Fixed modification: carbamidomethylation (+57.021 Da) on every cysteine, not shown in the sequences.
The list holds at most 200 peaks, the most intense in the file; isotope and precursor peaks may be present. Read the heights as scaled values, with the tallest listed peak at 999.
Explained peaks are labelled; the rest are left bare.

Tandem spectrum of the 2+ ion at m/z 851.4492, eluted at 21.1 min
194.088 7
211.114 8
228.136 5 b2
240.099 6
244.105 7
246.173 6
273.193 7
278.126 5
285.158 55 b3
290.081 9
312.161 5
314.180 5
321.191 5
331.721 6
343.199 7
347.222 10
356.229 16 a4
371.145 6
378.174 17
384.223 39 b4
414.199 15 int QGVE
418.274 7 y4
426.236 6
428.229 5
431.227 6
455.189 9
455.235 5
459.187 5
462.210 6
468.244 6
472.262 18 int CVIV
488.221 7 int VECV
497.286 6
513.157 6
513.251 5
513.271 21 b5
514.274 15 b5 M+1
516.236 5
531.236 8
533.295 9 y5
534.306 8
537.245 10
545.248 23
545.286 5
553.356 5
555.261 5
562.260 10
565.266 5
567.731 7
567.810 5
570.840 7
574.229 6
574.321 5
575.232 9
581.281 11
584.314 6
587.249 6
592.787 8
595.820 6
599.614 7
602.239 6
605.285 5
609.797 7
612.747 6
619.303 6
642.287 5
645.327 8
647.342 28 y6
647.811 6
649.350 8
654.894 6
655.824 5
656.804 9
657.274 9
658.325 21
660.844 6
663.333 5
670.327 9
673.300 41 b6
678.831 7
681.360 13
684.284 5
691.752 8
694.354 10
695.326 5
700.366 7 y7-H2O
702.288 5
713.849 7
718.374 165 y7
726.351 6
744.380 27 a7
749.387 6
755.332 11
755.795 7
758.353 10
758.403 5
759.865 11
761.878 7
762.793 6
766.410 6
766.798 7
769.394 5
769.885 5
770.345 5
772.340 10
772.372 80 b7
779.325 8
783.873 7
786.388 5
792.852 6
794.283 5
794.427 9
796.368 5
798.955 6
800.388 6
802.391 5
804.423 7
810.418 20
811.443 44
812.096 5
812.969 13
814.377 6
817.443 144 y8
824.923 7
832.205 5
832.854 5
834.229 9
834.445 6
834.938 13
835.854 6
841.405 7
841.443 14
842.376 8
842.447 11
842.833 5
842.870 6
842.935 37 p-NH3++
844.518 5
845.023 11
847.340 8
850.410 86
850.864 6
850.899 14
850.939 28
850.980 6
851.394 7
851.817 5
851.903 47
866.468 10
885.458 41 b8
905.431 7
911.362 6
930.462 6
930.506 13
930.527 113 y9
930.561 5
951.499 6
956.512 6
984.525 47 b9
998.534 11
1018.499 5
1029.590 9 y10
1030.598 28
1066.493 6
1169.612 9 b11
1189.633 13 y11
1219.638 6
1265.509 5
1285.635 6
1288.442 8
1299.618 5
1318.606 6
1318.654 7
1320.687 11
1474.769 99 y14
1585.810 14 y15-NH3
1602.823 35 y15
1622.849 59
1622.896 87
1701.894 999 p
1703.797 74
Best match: VQGVECVIVANDATVK
P(correct): 99%
Calculated monoisotopic mass: 1700.8767 Da | Precursor error: +4.2 ppm | Share of listed intensity explained: 58% | Bond coverage: 12 of 15 | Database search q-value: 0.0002

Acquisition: Digestion enzyme: trypsin. The mass spectrometer used for acquisition was timsTOF Pro.